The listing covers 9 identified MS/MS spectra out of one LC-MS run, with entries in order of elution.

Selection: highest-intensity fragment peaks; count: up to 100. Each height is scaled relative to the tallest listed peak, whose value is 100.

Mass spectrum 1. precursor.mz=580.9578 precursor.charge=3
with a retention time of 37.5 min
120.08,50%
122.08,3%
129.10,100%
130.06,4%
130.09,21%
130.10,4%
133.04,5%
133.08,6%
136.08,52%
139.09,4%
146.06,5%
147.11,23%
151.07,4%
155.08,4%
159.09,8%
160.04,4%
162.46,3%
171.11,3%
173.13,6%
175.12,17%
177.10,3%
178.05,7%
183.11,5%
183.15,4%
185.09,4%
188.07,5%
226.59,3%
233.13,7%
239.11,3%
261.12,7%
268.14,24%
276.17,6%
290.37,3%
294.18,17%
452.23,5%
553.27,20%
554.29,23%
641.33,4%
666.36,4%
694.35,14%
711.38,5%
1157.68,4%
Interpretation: [-17.0265]-QRPSEIKDYSPYFK (probable, 95%)
Precursor error: -0.2 ppm | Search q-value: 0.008 | Source protein: Keratin, type I cytoskeletal 16 (KRT16, P08779) | Protein positions: 156-169 | Precursor neutral mass: 1739.852 Da
Peaks accounted for:
- immonium F, 120.08
- y1-H2O+, 129.10
- y1-NH3+, 130.09
- immonium Y, 136.08
- y1+, 147.11
- int. PS, 185.09
- int. PY-CO, 233.13
- int. PY, 261.12
- b2+, 268.14
- y2-H2O+, 276.17
- y2+, 294.18
- b4+, 452.23
- y4+, 554.29
- y5+, 641.33
- a6+, 666.36
- b6+, 694.35

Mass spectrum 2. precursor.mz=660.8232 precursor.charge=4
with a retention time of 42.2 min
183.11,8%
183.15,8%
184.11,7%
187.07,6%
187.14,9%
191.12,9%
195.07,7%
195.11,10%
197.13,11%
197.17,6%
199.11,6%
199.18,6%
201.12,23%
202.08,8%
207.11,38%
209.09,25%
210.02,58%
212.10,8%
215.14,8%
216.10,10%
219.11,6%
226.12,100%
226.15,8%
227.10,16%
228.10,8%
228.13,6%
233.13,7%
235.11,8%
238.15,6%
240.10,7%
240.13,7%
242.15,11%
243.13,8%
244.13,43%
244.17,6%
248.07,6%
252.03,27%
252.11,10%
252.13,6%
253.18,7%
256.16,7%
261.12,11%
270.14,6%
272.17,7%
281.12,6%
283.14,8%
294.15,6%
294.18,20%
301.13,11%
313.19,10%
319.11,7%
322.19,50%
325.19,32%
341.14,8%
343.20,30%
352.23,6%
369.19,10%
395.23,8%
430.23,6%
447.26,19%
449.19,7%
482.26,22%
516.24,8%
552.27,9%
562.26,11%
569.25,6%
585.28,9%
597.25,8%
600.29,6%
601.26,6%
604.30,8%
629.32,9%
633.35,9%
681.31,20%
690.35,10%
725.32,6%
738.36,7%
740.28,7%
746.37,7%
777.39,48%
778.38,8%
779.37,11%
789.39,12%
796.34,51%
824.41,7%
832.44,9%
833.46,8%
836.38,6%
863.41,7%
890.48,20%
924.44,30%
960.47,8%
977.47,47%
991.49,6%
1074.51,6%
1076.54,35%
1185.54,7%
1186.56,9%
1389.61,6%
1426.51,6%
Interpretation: KLQALDYHNPAGFNFKDETEFR (probable, 90%)
Precursor error: -5.0 ppm | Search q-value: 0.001 | Precursor neutral mass: 2639.264 Da
Peaks accounted for:
- y3++, 226.12
- int. LQA, 313.19
- y2+, 322.19
- b3-H2O+, 352.23
- y4+, 552.27
- y5+, 681.31
- y13++, 779.37
- y6+, 796.34
- b7+, 832.44
- y14++, 836.38
- y7+, 924.44
- y9+, 1185.54
- y11+, 1389.61

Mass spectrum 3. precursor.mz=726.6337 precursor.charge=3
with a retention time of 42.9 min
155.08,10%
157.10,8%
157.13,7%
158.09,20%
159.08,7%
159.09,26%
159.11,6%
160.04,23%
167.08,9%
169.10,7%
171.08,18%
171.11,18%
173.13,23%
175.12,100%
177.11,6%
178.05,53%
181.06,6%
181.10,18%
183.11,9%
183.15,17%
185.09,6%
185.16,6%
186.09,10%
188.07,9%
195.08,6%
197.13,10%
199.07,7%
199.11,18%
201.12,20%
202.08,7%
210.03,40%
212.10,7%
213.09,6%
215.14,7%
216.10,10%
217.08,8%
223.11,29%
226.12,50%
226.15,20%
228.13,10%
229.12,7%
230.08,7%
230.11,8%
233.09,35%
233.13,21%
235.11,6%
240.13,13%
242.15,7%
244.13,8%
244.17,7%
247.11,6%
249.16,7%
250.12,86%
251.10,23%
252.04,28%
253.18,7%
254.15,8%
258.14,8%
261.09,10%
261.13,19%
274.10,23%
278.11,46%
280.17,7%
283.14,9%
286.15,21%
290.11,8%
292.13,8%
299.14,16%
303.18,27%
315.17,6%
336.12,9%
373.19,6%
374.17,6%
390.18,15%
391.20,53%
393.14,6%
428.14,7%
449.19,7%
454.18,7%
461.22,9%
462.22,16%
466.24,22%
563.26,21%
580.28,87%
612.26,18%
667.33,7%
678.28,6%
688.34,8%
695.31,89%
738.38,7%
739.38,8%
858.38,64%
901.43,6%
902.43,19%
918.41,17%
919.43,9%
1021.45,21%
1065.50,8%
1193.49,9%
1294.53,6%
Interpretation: NYLASYGDTGDYYDNYQR (confident, 99%)
Precursor error: -8.3 ppm | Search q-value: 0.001 | Precursor neutral mass: 2176.879 Da
Peaks accounted for:
- y1-NH3+, 158.09
- int. AS, 159.08
- y1+, 175.12
- int. DT-H2O, 199.07
- int. DN-CO, 202.08
- int. DT, 217.08
- int. SY-CO, 223.11
- int. DN, 230.08
- int. SY-H2O, 233.09
- a2+, 250.12
- int. SY, 251.10
- b2-NH3+, 261.09
- int. GDT, 274.10
- b2+, 278.11
- y2-NH3+, 286.15
- int. YQ, 292.13
- y2+, 303.18
- int. YGD, 336.12
- b3-H2O+, 373.19
- b3-NH3+, 374.17
- b3+, 391.20
- int. YDN, 393.14
- y3+, 466.24
- y4-NH3+, 563.26
- y4+, 580.28
- y5-NH3+, 678.28
- y5+, 695.31
- y6+, 858.38
- y7+, 1021.45
- y9+, 1193.49
- y10+, 1294.53

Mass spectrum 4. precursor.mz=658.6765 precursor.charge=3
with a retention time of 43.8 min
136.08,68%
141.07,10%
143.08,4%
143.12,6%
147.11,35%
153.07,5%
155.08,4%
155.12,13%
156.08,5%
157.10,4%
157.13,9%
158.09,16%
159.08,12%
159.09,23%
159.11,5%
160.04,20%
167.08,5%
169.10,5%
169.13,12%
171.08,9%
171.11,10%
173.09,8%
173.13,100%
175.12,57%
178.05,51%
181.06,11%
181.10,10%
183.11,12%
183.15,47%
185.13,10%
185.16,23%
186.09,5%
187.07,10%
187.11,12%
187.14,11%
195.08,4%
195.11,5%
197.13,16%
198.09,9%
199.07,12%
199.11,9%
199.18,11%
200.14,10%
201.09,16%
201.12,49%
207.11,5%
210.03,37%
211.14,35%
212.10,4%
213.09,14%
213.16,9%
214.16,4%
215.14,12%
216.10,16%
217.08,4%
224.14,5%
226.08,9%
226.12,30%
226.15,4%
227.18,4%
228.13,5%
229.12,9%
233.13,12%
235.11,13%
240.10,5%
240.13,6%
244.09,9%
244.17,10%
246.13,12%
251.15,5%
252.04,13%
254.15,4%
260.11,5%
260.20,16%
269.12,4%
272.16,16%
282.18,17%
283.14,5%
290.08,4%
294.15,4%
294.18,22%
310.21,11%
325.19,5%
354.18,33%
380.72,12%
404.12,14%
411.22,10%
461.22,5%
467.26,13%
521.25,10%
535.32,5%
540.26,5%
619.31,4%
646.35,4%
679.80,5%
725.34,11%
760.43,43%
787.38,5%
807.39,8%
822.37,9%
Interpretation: SLASQPLAEESTPQQIFK (probable, 90%)
Precursor error: -1.5 ppm | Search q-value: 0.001 | Precursor neutral mass: 1973.008 Da
Peaks accounted for:
- y1+, 147.11
- a2+, 173.13
- b2-H2O+, 183.11
- b2+, 201.12
- a3+, 244.17
- b3-H2O+, 254.15
- b3+, 272.16
- int. PLA, 282.18
- y2+, 294.18
- int. PQQ, 354.18
- y6++, 380.72
- int. PLAE, 411.22
- int. PQQI, 467.26
- y4+, 535.32
- int. PLAEE, 540.26
- y5-NH3+, 646.35
- y6+, 760.43

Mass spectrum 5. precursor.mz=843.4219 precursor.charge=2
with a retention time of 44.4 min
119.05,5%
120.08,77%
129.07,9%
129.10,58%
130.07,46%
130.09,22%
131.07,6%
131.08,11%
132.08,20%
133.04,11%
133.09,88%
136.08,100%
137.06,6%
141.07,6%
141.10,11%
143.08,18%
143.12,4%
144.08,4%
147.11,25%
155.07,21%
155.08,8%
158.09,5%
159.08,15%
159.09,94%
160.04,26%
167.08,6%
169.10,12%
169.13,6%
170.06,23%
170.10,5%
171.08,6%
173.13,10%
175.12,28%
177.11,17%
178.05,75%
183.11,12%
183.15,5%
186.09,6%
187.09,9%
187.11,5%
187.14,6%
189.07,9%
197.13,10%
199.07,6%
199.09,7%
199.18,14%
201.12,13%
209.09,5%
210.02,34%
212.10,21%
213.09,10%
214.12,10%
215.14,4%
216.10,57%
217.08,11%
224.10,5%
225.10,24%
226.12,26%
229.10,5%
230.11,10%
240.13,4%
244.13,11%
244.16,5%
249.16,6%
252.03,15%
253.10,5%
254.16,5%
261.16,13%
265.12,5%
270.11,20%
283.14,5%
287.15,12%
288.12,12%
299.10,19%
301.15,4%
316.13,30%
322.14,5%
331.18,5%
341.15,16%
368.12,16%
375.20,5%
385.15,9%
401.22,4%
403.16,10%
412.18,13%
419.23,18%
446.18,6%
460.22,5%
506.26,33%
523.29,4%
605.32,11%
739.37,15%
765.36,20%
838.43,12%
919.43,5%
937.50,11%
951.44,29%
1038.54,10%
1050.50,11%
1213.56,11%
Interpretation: AAASEAFTVVTDNYVK (confident, 99%)
Precursor error: -0.9 ppm | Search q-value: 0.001 | Source protein: Isoleucine--tRNA ligase, cytoplasmic (iars1.L, A0A1L8GP15) | Protein positions: 299-314 | Precursor neutral mass: 1684.829 Da
Peaks accounted for:
- immonium F, 120.08
- y1-H2O+, 129.10
- y1-NH3+, 130.09
- immonium Y, 136.08
- b2+, 143.08
- y1+, 147.11
- int. AAS-H2O, 212.10
- b3+, 214.12
- int. AAS, 230.11
- int. ASE-H2O, 270.11
- b4-H2O+, 283.14
- int. ASE, 288.12
- b4+, 301.15
- b5-H2O+, 412.18
- int. AFTV, 419.23
- y4-NH3+, 506.26
- y4+, 523.29
- y6+, 739.37
- y7+, 838.43
- y8+, 937.50
- y9+, 1038.54

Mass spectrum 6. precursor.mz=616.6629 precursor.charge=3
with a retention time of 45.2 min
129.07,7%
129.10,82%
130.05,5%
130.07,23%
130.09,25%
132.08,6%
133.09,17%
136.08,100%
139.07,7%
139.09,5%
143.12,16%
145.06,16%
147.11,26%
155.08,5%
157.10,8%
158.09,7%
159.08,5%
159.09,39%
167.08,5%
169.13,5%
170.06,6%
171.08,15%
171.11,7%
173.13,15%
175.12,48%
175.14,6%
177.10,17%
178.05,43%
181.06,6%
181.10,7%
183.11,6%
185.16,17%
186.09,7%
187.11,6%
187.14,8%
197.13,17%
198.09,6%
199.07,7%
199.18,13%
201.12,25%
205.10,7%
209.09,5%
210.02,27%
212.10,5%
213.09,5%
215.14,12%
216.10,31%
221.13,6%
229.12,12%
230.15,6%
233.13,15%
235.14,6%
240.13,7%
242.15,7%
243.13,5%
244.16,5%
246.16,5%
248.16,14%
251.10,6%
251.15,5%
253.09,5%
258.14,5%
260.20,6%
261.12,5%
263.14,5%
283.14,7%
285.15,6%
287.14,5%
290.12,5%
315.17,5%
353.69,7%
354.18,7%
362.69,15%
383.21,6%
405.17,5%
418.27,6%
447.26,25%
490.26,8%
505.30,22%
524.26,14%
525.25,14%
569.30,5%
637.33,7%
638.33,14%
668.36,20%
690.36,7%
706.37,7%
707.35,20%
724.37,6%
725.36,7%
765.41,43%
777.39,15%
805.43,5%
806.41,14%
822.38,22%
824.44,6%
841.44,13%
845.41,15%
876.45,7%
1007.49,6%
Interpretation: QLYHLSVIEPYSGLTK (confident, 99%)
Precursor error: -8.7 ppm | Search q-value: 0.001 | Precursor neutral mass: 1846.967 Da
Peaks accounted for:
- y1-H2O+, 129.10
- y1-NH3+, 130.09
- immonium Y, 136.08
- y1+, 147.11
- y4-NH3++, 201.12
- y2-H2O+, 230.15
- int. SGL-H2O, 240.13
- b2+, 242.15
- y2+, 248.16
- int. SGL, 258.14
- b6-H2O++, 362.69
- y7++, 383.21
- y4+, 418.27
- y5+, 505.30
- b4-H2O+, 524.26
- b5-NH3+, 638.33
- y6+, 668.36
- b6-NH3+, 725.36
- y7+, 765.41
- y8-H2O+, 876.45

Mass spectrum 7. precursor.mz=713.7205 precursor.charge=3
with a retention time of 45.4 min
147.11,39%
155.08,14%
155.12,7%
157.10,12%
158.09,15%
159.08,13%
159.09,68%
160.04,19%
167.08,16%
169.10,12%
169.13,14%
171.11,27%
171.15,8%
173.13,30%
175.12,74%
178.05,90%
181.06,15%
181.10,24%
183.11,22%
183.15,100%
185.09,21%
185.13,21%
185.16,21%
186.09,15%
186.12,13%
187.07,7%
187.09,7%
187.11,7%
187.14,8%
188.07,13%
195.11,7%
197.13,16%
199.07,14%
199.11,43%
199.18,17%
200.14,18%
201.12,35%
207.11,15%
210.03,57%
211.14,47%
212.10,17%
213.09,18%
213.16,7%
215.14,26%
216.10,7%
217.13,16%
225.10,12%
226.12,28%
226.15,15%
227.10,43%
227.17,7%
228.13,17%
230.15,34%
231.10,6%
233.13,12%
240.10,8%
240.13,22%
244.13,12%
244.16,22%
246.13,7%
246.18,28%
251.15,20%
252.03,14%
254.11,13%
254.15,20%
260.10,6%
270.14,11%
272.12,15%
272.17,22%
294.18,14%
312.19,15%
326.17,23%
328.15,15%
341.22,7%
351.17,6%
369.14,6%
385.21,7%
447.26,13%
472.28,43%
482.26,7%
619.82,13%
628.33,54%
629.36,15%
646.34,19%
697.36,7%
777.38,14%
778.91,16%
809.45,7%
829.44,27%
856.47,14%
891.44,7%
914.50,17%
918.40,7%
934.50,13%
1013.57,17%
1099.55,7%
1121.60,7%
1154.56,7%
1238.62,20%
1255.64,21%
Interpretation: GTIPITTSIPPLMSSTNRPR (probable, 90%)
Precursor error: -5.7 ppm | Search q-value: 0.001 | Source protein: Splicing factor 3B subunit 2 isoform X1 (sf3b2.S, A0A8J0V556) | Protein positions: 97-116 | Precursor neutral mass: 2138.140 Da
Peaks accounted for:
- y1-NH3+, 158.09
- b2+, 159.08
- y1+, 175.12
- a3+, 244.16
- b3-H2O+, 254.15
- y2+, 272.17
- y11-NH3++, 619.82
- y11++, 628.33
- y14++, 778.91
- y15++, 829.44
- b18++, 934.50
- y11-NH3+, 1238.62

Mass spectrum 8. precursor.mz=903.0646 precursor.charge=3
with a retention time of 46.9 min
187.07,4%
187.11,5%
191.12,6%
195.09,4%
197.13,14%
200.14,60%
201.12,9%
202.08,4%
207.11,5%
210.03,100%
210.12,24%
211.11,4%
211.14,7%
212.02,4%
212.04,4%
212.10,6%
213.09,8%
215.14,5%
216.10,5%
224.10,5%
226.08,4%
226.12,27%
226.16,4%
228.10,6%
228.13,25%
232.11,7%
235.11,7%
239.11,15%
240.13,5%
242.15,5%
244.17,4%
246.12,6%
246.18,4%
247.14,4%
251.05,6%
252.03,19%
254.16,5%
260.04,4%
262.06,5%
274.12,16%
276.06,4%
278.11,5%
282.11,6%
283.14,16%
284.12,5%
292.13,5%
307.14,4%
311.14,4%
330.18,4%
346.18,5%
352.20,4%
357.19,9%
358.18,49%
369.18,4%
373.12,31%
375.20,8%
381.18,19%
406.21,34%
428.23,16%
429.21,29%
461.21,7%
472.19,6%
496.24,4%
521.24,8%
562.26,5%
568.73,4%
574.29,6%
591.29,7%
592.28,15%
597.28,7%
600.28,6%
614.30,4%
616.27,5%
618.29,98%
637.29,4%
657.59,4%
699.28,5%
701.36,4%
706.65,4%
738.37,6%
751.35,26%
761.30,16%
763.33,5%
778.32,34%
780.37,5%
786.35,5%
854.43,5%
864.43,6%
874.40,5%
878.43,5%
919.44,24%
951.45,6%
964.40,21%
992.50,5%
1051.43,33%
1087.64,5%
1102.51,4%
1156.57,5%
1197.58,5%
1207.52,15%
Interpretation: QVFAYFSGNKNDEGVSWC[+57.0215]PDC[+57.0215]VK (probable, 90%)
Precursor error: -4.5 ppm | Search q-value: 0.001 | Source protein: Thioredoxin domain-containing protein 17 (txndc17.S, Q3KPS0) | Protein positions: 27-49 | Precursor neutral mass: 2706.172 Da
Peaks accounted for:
- int. EG, 187.07
- int. VS, 187.11
- a2+, 200.14
- int. AY-CO, 207.11
- b2-H2O+, 210.12
- b2-NH3+, 211.11
- int. PD, 213.09
- b2+, 228.13
- int. AY, 235.11
- int. SW-CO, 246.12
- y2+, 246.18
- int. VF, 247.14
- int. SW, 274.12
- int. DC[+57.0215], 276.06
- int. YF-CO, 283.14
- int. FSG, 292.13
- int. YF, 311.14
- b3-H2O+, 357.19
- b3-NH3+, 358.18
- int. C[+57.0215]PD, 373.12
- b3+, 375.20
- y3+, 406.21
- b4-H2O+, 428.23
- b4-NH3+, 429.21
- int. PDC[+57.0215]V, 472.19
- y4+, 521.24
- b5-H2O+, 591.29
- b5-NH3+, 592.28
- y5-H2O+, 600.28
- y5+, 618.29
- y6-NH3+, 761.30
- y6+, 778.32
- y7+, 964.40
- y8+, 1051.43
- y10+, 1207.52

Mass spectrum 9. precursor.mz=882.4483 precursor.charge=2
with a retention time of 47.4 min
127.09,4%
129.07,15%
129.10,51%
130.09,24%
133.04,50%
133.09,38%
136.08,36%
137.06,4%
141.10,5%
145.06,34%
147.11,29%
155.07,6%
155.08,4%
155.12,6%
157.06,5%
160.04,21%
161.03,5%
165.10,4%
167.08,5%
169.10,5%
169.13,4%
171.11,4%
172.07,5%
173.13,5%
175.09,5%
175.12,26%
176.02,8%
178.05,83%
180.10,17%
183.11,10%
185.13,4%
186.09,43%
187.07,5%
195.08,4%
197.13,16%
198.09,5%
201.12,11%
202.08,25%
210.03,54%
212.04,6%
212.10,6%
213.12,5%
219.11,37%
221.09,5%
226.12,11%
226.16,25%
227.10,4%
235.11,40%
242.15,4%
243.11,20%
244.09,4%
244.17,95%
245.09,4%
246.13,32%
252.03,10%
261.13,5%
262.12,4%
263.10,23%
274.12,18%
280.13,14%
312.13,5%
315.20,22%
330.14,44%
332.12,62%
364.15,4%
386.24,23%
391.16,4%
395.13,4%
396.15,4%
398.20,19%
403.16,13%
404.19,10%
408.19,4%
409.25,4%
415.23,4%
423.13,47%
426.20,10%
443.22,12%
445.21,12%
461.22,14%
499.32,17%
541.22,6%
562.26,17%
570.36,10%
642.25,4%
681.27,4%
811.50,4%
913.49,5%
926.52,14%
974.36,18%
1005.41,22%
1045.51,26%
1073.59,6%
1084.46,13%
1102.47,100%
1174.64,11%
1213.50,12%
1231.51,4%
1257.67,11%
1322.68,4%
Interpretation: SGGQIM[+15.9949]TFDQLALAAPK (confident, 99%)
Precursor error: -5.8 ppm | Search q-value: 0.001 | Precursor neutral mass: 1762.882 Da
Peaks accounted for:
- y1-H2O+, 129.10
- y1-NH3+, 130.09
- b2+, 145.06
- y1+, 147.11
- b3+, 202.08
- y2-H2O+, 226.16
- int. GGQ, 243.11
- y2+, 244.17
- b4-H2O+, 312.13
- y3+, 315.20
- b4+, 330.14
- int. TFD, 364.15
- y4+, 386.24
- int. FDQ, 391.16
- a5+, 415.23
- b5-NH3+, 426.20
- b5+, 443.22
- y5+, 499.32
- y6+, 570.36
- y8+, 811.50
- y9+, 926.52
- y10+, 1073.59
- y11+, 1174.64

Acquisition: Taxonomy: Xenopus laevis. The study isolates L-bodies, RNA-protein condensates involved in RNA localization in Xenopus oocytes, and characterizes their proteome. Cross-linked stage II oocyte lysate was separated by size-exclusion chromatography, and void-volume fraction pools were immunoprecipitated with antibodies against an hnRNP protein or Staufen, or with control IgG, for LC-MS/MS. Sample conditions: material: oocyte lysate, cross-linked, size-exclusion void-volume fractions; time: stage II oocyte. Digestion: trypsin. The data come from Q Exactive.